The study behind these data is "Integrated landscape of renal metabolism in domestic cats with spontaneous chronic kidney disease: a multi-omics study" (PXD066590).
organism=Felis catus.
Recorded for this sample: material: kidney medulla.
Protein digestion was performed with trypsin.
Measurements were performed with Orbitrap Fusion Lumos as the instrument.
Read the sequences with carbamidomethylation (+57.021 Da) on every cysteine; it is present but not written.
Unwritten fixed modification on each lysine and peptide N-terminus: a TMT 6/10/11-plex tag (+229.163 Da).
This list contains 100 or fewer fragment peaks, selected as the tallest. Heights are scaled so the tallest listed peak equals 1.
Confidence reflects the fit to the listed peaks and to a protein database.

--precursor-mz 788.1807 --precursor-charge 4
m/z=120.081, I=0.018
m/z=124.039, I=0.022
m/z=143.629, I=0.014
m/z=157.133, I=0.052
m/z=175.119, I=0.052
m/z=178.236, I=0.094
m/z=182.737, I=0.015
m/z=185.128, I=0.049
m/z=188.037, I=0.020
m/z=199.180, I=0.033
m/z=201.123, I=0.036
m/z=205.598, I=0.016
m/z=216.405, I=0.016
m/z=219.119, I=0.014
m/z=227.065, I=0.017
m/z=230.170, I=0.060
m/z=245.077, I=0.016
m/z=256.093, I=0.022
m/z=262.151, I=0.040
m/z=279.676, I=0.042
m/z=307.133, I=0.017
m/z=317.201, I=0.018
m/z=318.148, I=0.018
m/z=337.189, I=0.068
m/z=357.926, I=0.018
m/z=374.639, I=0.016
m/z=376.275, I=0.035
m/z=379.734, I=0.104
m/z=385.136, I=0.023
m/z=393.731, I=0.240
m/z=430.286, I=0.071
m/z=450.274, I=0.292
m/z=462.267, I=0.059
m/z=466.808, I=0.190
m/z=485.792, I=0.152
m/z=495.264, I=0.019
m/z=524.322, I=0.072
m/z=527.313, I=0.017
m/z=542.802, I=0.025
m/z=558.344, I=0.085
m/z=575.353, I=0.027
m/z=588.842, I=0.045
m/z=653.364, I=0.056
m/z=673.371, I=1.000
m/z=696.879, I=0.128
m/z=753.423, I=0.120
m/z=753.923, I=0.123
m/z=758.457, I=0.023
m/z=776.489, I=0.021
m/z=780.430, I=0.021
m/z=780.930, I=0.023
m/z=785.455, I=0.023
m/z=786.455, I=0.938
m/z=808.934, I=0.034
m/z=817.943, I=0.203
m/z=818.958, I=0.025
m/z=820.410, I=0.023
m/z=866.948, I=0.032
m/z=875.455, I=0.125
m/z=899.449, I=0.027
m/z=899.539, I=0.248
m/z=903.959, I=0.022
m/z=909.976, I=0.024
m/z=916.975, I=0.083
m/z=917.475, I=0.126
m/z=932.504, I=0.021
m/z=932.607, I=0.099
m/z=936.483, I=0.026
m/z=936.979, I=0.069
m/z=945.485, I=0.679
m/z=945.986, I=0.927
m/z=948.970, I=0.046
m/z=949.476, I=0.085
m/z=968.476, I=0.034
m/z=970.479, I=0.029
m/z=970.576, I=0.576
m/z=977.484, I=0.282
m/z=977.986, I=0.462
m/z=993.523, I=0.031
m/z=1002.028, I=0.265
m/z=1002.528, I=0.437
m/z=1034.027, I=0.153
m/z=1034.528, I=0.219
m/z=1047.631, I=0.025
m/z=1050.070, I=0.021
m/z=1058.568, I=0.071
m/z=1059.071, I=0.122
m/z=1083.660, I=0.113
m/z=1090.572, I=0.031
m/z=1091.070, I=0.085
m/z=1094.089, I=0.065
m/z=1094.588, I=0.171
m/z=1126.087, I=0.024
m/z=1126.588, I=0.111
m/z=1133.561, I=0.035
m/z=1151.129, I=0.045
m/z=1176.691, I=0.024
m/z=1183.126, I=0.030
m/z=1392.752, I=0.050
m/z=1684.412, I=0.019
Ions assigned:
  673.371 b4
  786.455 b5
  945.986 y15-CH4SO++ isotope
  945.485 y15-CH4SO++
  970.576 b7
  977.986 y15++ isotope
  1002.528 y16-CH4SO++ isotope
  977.484 y15++
  1002.028 y16-CH4SO++
  899.539 b6
  1034.528 y16++ isotope
  817.943 y12++
  466.808 y6++
  1034.027 y16++
  696.879 y10++
  917.475 y14-CH4SO++ isotope
  875.455 y13++
  753.923 y11++ isotope
  1059.071 y17-CH4SO++ isotope
  753.423 y11++
  1083.660 b8
  932.607 y6
  558.344 b3
  949.476 y14++ isotope
  916.975 y14-CH4SO++
  524.322 y7++
  430.286 b2
  1058.568 y17-CH4SO++
  1094.089 y18-CH4SO++
  230.170 intact tag
  462.267 y4
  653.364 y9++
  157.133 internal IA-CO
  175.119 y1
  1392.752 y10
  185.128 internal IA
  948.970 y14++
  588.842 y8++
  262.151 y2
  201.123 internal LS
  808.934 y12-H2O++
  968.476 y15-H2O++
  866.948 y13-NH3++
  1090.572 y17++
  575.353 y5
  1047.631 y7
  1126.087 y18++
  758.457 a5
  317.201 b1
  318.148 internal LGM[+15.9949]
  227.065 internal DE-H2O
  245.077 internal DE
Proposed peptide: SLQDIIAILGM[+15.9949]DELSEEDKLTVSR (0.99)
Monoisotopic mass: 3148.6943 Da; Share of listed intensity explained: 80%; Bonds covered: 22 of 23; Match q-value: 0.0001